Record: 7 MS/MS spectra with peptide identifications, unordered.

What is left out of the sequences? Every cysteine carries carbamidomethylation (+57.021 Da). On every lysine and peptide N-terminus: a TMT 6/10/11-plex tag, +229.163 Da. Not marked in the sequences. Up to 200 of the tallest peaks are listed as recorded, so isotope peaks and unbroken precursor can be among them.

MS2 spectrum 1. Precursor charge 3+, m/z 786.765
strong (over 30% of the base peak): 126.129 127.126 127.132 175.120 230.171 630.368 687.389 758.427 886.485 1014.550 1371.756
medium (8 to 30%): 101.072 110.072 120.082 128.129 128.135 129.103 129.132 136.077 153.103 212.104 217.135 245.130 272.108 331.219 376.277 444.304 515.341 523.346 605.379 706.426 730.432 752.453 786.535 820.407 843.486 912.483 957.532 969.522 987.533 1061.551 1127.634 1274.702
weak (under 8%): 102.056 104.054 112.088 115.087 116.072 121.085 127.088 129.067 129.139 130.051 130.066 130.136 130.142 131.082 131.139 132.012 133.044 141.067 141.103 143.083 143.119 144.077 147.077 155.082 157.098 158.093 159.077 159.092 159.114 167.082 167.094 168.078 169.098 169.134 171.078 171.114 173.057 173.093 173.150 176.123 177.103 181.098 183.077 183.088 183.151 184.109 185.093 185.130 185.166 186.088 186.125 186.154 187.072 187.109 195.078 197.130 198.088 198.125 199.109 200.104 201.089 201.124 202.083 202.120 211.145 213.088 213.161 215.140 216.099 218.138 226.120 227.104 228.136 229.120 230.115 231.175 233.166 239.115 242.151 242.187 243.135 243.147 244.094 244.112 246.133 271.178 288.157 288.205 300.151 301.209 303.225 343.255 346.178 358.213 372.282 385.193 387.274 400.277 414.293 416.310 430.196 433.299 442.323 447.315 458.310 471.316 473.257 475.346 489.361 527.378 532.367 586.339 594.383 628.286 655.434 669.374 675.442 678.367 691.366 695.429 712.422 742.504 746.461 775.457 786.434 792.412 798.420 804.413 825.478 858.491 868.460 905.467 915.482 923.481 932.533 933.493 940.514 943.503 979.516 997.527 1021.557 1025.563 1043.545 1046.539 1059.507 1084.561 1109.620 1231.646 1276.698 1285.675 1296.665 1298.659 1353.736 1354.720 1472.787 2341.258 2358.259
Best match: TIADGAQTPFLGNHTFAVIR
Estimated probability: 99%
Bonds covered: 19 of 19
Neutral mass: 2357.273 Da
Residues the ladder does not order: none
Peak annotations: 101.072 is immonium Q | 110.072 is immonium H | 112.088 is immonium R-NH3 | 120.082 is immonium F | 121.085 is immonium F isotope | 126.129 is reporter | 127.126 is reporter | 127.132 is reporter | 128.129 is reporter | 128.135 is reporter | 129.067 is int(GA) | 129.132 is reporter | 129.139 is reporter | 130.136 is reporter | 130.142 is reporter | 131.139 is reporter | 143.119 is int(LG-CO) | 158.093 is y1-NH3 | 159.077 is int(AD-CO) | 171.114 is int(LG) | 173.057 is int(DG) | 175.120 is y1 | 176.123 is y1 isotope | 181.098 is int(TP-H2O) | 185.130 is int(IA) | 185.166 is int(VI-CO) | 187.072 is int(AD) | 199.109 is int(TP) | 200.104 is int(AQ) | 202.120 is int(QT-CO) | 212.104 is int(QT-H2O) | 213.161 is int(VI) | 217.135 is int(PF-CO) | 218.138 is int(PF-CO) isotope | 230.115 is int(QT) | 230.171 is tag ion | 231.175 is tag ion isotope | 239.115 is int(HT) | 244.094 is int(ADG) | 245.130 is int(PF) | 246.133 is int(PF) isotope | 271.178 is y2-NH3 | 288.205 is y2 | 303.225 is a1 | 331.219 is b1 | 346.178 is int(TPF) | 358.213 is int(PFL) | 387.274 is y3 | 416.310 is a2 | 444.304 is b2 | 458.310 is y4 | 515.341 is b3 | 605.379 is y5 | 630.368 is b4 | 669.374 is b5-H2O | 687.389 is b5 | 706.426 is y6 | 730.432 is a6 | 758.427 is b6 | 825.478 is y7-H2O | 843.486 is y7 | 858.491 is a7 | 886.485 is b7 | 957.532 is y8 | 969.522 is b8-H2O | 987.533 is b8 | 997.527 is y9-NH3 | 1014.550 is y9 | 1109.620 is y10-H2O | 1127.634 is y10 | 1231.646 is b10 | 1274.702 is y11 | 1353.736 is y12-H2O | 1354.720 is y12-NH3 | 1371.756 is y12

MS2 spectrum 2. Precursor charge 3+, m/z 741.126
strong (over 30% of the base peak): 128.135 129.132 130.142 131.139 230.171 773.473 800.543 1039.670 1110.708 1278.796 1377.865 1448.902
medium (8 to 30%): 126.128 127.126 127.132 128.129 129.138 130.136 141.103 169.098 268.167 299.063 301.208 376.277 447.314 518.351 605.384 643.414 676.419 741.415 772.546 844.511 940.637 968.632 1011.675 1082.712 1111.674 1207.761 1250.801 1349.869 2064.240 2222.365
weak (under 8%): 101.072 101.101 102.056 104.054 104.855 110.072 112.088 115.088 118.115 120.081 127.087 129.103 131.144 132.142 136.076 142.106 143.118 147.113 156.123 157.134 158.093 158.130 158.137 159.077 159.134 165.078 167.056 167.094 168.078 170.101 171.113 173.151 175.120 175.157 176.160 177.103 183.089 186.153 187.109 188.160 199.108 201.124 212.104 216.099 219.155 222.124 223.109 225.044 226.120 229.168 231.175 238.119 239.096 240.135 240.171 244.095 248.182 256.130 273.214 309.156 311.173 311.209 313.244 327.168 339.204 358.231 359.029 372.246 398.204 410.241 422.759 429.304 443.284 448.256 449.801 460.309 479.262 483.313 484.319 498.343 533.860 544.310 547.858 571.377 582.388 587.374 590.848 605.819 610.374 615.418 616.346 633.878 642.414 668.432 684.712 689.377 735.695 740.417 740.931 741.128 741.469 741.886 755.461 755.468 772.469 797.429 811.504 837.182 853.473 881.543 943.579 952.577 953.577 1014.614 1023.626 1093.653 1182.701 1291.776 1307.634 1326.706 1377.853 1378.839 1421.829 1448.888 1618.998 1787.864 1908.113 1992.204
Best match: AAAKPAAAPAVAPASAAK
Estimated probability: 99%
Bonds covered: 16 of 17
Neutral mass: 2220.356 Da
Residues the ladder does not order: P5-A6
Peak annotations: 126.128 is reporter | 127.126 is reporter | 127.132 is reporter | 128.129 is reporter | 128.135 is reporter | 129.132 is reporter | 129.138 is reporter | 130.136 is reporter | 130.142 is reporter | 131.139 is reporter | 131.144 is reporter | 132.142 is reporter isotope | 141.103 is int(PA-CO) | 142.106 is int(PA-CO) isotope | 143.118 is int(AV-CO) | 159.077 is int(AS) | 169.098 is int(PA) | 170.101 is int(PA) isotope | 171.113 is int(AV) | 230.171 is tag ion | 231.175 is tag ion isotope | 238.119 is int(PAS-H2O) | 240.135 is int(PAA) | 256.130 is int(PAS) | 268.167 is int(PAV) | 273.214 is a1 | 301.208 is b1 | 311.173 is int(PAAA) | 327.168 is int(APAS) | 339.204 is int(APAV) | 372.246 is b2 | 376.277 is y1 | 398.204 is int(PASAA) | 422.759 is y7 2+ | 429.304 is y2-H2O | 443.284 is b3 | 447.314 is y2 | 479.262 is int(PAAAPA) | 518.351 is y3 | 587.374 is y4-H2O | 605.384 is y4 | 676.419 is y5 | 741.128 is precursor 3+ | 741.469 is precursor 3+ isotope | 755.461 is y6-H2O | 772.546 is a4 | 773.473 is y6 | 800.543 is b4 | 844.511 is y7 | 881.543 is y15-NH3 2+ | 940.637 is a6 | 943.579 is y8 | 952.577 is y17-NH3 2+ | 968.632 is b6 | 1011.675 is a7 | 1014.614 is y9 | 1039.670 is b7 | 1082.712 is a8 | 1093.653 is y10-H2O | 1110.708 is b8 | 1111.674 is y10 | 1182.701 is y11 | 1207.761 is b9 | 1250.801 is a10 | 1278.796 is b10 | 1349.869 is a11 | 1377.865 is b11 | 1421.829 is y14 | 1448.902 is b12

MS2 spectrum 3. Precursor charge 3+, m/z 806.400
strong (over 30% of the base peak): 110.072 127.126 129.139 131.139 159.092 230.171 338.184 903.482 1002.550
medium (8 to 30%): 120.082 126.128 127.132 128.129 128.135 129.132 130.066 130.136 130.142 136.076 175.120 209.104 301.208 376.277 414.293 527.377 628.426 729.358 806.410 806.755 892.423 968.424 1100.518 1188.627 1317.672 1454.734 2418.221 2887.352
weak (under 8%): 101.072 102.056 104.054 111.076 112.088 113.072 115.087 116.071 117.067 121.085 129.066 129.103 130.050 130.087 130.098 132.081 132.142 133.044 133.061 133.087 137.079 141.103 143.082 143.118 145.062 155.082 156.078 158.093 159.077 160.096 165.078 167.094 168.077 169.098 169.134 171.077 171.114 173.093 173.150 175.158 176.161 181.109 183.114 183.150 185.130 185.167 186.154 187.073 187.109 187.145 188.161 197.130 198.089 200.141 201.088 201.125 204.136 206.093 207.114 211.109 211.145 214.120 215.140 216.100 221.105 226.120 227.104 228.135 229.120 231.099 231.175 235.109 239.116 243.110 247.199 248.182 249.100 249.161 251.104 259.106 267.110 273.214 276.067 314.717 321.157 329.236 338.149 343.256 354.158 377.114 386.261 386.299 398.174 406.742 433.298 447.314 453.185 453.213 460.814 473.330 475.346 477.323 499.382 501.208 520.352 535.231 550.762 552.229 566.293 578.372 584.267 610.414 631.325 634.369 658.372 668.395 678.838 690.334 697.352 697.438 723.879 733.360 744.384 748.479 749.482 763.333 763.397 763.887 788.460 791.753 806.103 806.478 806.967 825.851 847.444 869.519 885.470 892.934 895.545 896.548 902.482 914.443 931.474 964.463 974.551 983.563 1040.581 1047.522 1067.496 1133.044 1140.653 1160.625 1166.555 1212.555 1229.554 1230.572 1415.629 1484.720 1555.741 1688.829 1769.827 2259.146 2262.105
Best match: ALLTCDVWEHAYYIDYR
Estimated probability: 99%
Bonds covered: 16 of 16
Neutral mass: 2416.178 Da
Residues the ladder does not order: none
Peak annotations: 102.056 is immonium E | 110.072 is immonium H | 111.076 is immonium H isotope | 112.088 is immonium R-NH3 | 126.128 is reporter | 127.126 is reporter | 127.132 is reporter | 128.129 is reporter | 128.135 is reporter | 129.132 is reporter | 129.139 is reporter | 130.136 is reporter | 130.142 is reporter | 131.139 is reporter | 132.142 is reporter isotope | 133.044 is immonium C(cam) | 136.076 is immonium Y | 137.079 is immonium Y isotope | 158.093 is y1-NH3 | 159.092 is immonium W | 160.096 is immonium W isotope | 175.120 is y1 | 181.109 is int(HA-CO) | 187.145 is int(LT-CO) | 197.130 is int(LT-H2O) | 201.125 is int(ID-CO) | 207.114 is int(AY-CO) | 209.104 is int(HA) | 215.140 is int(LT) | 229.120 is int(ID) | 230.171 is tag ion | 231.175 is tag ion isotope | 235.109 is int(AY) | 239.116 is int(EH-CO) | 249.100 is int(EH-H2O) | 267.110 is int(EH) | 273.214 is a1 | 276.067 is int(CD) | 301.208 is b1 | 321.157 is y2-NH3 | 338.149 is int(EHA) | 338.184 is y2 | 377.114 is int(TCD) | 386.299 is a2 | 398.174 is int(AYY) | 414.293 is b2 | 453.185 is int(WEH) | 453.213 is y3 | 499.382 is a3 | 501.208 is int(EHAY) | 527.377 is b3 | 535.231 is int(HAYY) | 550.762 is y8 2+ | 566.293 is y4 | 610.414 is b4-H2O | 628.426 is b4 | 729.358 is y5 | 763.397 is b11 2+ | 788.460 is b5 | 885.470 is b6-H2O | 892.423 is y6 | 903.482 is b6 | 974.551 is a7 | 1002.550 is b7 | 1100.518 is y8 | 1188.627 is b8 | 1229.554 is y9 | 1317.672 is b9 | 1415.629 is y10 | 1454.734 is b10 | 1688.829 is b12

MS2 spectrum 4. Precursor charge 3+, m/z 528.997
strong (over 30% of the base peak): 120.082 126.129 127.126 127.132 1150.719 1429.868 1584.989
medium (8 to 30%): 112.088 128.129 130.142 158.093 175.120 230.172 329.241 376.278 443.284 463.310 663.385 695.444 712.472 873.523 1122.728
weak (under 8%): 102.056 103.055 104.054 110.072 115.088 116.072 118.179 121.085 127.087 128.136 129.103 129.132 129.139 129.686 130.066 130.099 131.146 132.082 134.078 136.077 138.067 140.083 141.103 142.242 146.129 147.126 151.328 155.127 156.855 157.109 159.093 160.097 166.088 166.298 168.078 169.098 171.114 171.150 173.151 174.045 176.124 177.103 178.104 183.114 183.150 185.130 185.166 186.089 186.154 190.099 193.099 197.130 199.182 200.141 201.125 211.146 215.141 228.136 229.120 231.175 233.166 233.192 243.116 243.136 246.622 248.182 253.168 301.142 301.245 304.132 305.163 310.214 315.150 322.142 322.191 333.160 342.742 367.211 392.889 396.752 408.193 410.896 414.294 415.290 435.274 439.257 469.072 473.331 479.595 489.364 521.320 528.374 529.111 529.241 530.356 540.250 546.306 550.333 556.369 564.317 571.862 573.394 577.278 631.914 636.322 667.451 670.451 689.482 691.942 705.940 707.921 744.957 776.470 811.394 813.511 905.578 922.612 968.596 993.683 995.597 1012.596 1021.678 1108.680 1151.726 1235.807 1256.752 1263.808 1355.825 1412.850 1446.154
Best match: VNLRPLVEIFR
Estimated probability: 99%
Bonds covered: 10 of 10
Neutral mass: 1583.969 Da
Residues the ladder does not order: none
Peak annotations: 102.056 is immonium E | 112.088 is immonium R-NH3 | 120.082 is immonium F | 121.085 is immonium F isotope | 126.129 is reporter | 127.126 is reporter | 127.132 is reporter | 128.129 is reporter | 128.136 is reporter | 129.132 is reporter | 129.139 is reporter | 130.142 is reporter | 131.146 is reporter | 157.109 is y1-H2O | 158.093 is y1-NH3 | 175.120 is y1 | 176.124 is y1 isotope | 230.172 is tag ion | 231.175 is tag ion isotope | 301.245 is a1 | 305.163 is y2-NH3 | 310.214 is int(PLV) | 322.191 is y2 | 329.241 is b1 | 396.752 is b5-NH3 2+ | 415.290 is a2 | 435.274 is y3 | 439.257 is int(PLVE) | 443.284 is b2 | 546.306 is y4-H2O | 556.369 is b3 | 564.317 is y4 | 571.862 is y9 2+ | 663.385 is y5 | 695.444 is b4-NH3 | 705.940 is b10 2+ | 712.472 is b4 | 776.470 is y6 | 873.523 is y7 | 905.578 is b6-NH3 | 922.612 is b6 | 993.683 is a7 | 1012.596 is y8-NH3 | 1021.678 is b7 | 1122.728 is a8 | 1150.719 is b8 | 1151.726 is b8 isotope | 1235.807 is a9 | 1256.752 is y10 | 1263.808 is b9 | 1584.989 is precursor

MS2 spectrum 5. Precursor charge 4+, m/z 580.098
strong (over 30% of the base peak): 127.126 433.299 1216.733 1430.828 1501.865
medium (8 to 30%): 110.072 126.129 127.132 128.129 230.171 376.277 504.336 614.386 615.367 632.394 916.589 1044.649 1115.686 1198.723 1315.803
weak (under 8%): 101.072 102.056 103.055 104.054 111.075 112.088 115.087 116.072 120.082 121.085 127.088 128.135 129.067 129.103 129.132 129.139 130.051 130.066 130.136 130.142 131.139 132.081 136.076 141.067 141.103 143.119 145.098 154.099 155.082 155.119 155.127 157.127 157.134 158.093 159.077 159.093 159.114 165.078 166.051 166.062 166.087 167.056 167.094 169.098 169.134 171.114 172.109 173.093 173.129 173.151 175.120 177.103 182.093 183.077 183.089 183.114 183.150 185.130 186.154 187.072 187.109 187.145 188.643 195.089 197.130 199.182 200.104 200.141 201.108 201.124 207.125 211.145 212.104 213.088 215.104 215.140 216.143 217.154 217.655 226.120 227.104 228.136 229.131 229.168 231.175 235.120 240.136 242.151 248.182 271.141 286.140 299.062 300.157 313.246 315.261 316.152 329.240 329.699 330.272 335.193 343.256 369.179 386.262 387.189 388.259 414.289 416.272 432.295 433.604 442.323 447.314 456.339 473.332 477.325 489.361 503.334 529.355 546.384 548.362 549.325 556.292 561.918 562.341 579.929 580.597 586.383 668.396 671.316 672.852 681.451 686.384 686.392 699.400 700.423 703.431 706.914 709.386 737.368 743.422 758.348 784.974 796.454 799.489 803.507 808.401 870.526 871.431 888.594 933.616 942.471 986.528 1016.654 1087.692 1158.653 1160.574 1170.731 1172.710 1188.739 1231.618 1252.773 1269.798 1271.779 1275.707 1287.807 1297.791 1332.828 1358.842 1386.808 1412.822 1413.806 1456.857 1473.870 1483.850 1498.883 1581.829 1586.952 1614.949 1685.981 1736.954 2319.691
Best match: KSELQATVDALAQAGK
Estimated probability: 99%
Bonds covered: 13 of 15
Neutral mass: 2316.363 Da
Residues the ladder does not order: K1-E3
Peak annotations: 101.072 is immonium Q | 102.056 is immonium E | 126.129 is reporter | 127.126 is reporter | 127.132 is reporter | 128.129 is reporter | 128.135 is reporter | 129.067 is int(AG) | 129.132 is reporter | 129.139 is reporter | 130.136 is reporter | 130.142 is reporter | 131.139 is reporter | 145.098 is int(AT-CO) | 155.082 is int(AT-H2O) | 157.134 is int(AL-CO) | 159.077 is int(DA-CO) | 172.109 is int(QA-CO) | 173.093 is int(AT) | 173.129 is int(TV-CO) | 183.114 is int(TV-H2O) | 185.130 is int(AL) | 187.072 is int(DA) | 187.109 is int(VD-CO) | 188.643 is y1 2+ | 200.104 is int(QA) | 201.108 is int(QA) isotope | 201.124 is int(TV) | 215.104 is int(VD) | 217.154 is y2 2+ | 217.655 is y2 2+ isotope | 230.171 is tag ion | 231.175 is tag ion isotope | 242.151 is int(LQ) | 271.141 is int(AQA) | 286.140 is int(VDA) | 300.157 is int(DAL) | 316.152 is int(TVD) | 376.277 is y1 | 387.189 is int(ATVD) | 416.272 is y2-NH3 | 433.299 is y2 | 504.336 is y3 | 614.386 is y4-H2O | 615.367 is y4-NH3 | 632.394 is y4 | 703.431 is y5 | 706.914 is b9-H2O 2+ | 799.489 is y6-NH3 | 803.507 is b3 | 870.526 is y7-NH3 | 888.594 is a4 | 916.589 is b4 | 1016.654 is a5 | 1044.649 is b5 | 1087.692 is a6 | 1115.686 is b6 | 1188.739 is a7 | 1198.723 is b7-H2O | 1216.733 is b7 | 1287.807 is a8 | 1297.791 is b8-H2O | 1315.803 is b8 | 1412.822 is b9-H2O | 1413.806 is b9-NH3 | 1430.828 is b9 | 1473.870 is a10 | 1483.850 is b10-H2O | 1501.865 is b10 | 1586.952 is a11 | 1614.949 is b11 | 1685.981 is b12

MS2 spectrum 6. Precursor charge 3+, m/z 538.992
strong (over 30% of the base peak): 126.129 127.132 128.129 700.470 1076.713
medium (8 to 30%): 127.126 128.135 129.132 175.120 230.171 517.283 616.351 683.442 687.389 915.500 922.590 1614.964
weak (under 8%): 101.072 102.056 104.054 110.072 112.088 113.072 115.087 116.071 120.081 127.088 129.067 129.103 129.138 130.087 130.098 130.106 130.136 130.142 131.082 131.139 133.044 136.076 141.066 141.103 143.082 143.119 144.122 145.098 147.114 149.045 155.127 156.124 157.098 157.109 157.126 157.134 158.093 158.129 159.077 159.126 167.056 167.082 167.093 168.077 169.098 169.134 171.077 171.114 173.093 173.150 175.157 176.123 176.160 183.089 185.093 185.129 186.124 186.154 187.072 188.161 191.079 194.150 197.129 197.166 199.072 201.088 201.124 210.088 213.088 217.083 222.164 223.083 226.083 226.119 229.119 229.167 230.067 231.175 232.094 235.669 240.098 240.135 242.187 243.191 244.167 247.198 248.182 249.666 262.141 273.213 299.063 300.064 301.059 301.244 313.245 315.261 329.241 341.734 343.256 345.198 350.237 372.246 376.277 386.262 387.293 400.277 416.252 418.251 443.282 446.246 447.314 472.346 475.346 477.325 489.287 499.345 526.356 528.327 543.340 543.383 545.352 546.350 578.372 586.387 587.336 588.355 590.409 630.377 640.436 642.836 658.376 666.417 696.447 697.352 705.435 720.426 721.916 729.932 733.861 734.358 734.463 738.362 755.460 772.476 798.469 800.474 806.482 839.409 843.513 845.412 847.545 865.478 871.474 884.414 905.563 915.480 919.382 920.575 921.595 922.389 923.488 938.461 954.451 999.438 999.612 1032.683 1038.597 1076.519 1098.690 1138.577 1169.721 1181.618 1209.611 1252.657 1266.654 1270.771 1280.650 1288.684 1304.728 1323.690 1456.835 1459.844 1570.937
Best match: DTAVAIDPAKR
Estimated probability: 99%
Bonds covered: 8 of 10
Neutral mass: 1613.954 Da
Residues the ladder does not order: P8-K10
Peak annotations: 112.088 is immonium R-NH3 | 126.129 is reporter | 127.126 is reporter | 127.132 is reporter | 128.129 is reporter | 128.135 is reporter | 129.132 is reporter | 129.138 is reporter | 130.136 is reporter | 130.142 is reporter | 131.139 is reporter | 141.103 is int(PA-CO) | 143.119 is int(AV-CO) | 144.122 is int(AV-CO) isotope | 145.098 is int(TA-CO) | 157.109 is y1-H2O | 157.134 is int(AI-CO) | 158.093 is y1-NH3 | 169.098 is int(PA) | 171.114 is int(AV) | 173.093 is int(TA) | 175.120 is y1 | 176.123 is y1 isotope | 185.093 is int(DP-CO) | 185.129 is int(AI) | 201.124 is int(ID-CO) | 213.088 is int(DP) | 229.119 is int(ID) | 230.171 is tag ion | 231.175 is tag ion isotope | 345.198 is b1 | 418.251 is a2 | 446.246 is b2 | 489.287 is a3 | 517.283 is b3 | 526.356 is int(PAK) | 586.387 is y3-NH3 | 588.355 is a4 | 616.351 is b4 | 683.442 is y4-NH3 | 687.389 is b5 | 700.470 is y4 | 772.476 is a6 | 798.469 is y5-NH3 | 800.474 is b6 | 915.500 is b7 | 999.612 is y7 | 1098.690 is y8 | 1169.721 is y9 | 1270.771 is y10 | 1614.964 is precursor

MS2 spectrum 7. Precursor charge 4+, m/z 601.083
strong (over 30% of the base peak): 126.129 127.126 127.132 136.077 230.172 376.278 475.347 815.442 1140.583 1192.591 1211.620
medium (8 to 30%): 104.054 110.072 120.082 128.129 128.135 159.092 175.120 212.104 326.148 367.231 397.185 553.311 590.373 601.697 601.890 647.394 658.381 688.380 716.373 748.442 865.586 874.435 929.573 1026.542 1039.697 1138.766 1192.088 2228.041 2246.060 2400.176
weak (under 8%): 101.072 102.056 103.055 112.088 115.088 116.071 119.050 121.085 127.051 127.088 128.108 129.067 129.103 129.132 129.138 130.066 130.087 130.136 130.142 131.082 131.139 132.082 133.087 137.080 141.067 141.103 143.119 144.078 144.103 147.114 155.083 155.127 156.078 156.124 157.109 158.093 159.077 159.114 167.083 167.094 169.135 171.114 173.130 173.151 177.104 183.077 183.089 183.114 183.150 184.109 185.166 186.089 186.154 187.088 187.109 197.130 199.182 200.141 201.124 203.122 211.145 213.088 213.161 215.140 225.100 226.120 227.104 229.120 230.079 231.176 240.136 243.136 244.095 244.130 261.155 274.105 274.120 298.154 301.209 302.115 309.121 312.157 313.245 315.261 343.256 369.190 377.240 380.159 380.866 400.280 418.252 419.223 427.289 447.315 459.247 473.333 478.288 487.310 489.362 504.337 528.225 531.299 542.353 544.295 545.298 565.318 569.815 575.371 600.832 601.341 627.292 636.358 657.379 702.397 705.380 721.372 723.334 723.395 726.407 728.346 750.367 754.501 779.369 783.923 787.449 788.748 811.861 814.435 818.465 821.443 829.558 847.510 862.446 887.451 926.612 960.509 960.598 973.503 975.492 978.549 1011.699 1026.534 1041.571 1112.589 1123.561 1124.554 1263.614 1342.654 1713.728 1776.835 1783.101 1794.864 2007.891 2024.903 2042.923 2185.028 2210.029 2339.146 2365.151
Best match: HWYVPNNAMVIVTGDVK
Estimated probability: 99%
Bonds covered: 15 of 16
Neutral mass: 2400.303 Da
Residues the ladder does not order: P5-N6
Peak annotations: 104.054 is immonium M | 110.072 is immonium H | 126.129 is reporter | 127.126 is reporter | 127.132 is reporter | 128.129 is reporter | 128.135 is reporter | 129.132 is reporter | 129.138 is reporter | 130.136 is reporter | 130.142 is reporter | 131.082 is int(TG-CO) | 131.139 is reporter | 136.077 is immonium Y | 137.080 is immonium Y isotope | 141.067 is int(TG-H2O) | 158.093 is int(NA-CO) | 159.077 is int(TG) | 159.092 is immonium W | 169.135 is int(VP-CO) | 173.130 is int(VT-CO) | 183.114 is int(VT-H2O) | 184.109 is int(PN-CO) | 185.166 is int(VI-CO) | 186.089 is int(NA) | 197.130 is int(VP) | 201.124 is int(VT) | 212.104 is int(PN) | 213.161 is int(VI) | 230.172 is tag ion | 231.176 is tag ion isotope | 274.105 is int(TGD) | 326.148 is int(PNN) | 367.231 is b1 | 376.278 is y1 | 397.185 is int(PNNA) | 475.347 is y2 | 528.225 is int(PNNAM) | 553.311 is b2 | 590.373 is y3 | 627.292 is int(PNNAMV) | 647.394 is y4 | 688.380 is a3 | 716.373 is b3 | 721.372 is b10 2+ | 748.442 is y5 | 787.449 is a4 | 815.442 is b4 | 847.510 is y6 | 960.598 is y7 | 1026.542 is b6 | 1112.589 is a7 | 1123.561 is b7-NH3 | 1140.583 is b7 | 1211.620 is b8 | 1342.654 is b9

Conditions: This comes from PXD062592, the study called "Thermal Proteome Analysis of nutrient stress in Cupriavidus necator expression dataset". Organism of origin: Cupriavidus necator H16. Proteolysis was carried out with trypsin. Source instrument: Q Exactive. Fragments with a clear isotope pattern were recalculated as singly charged ions.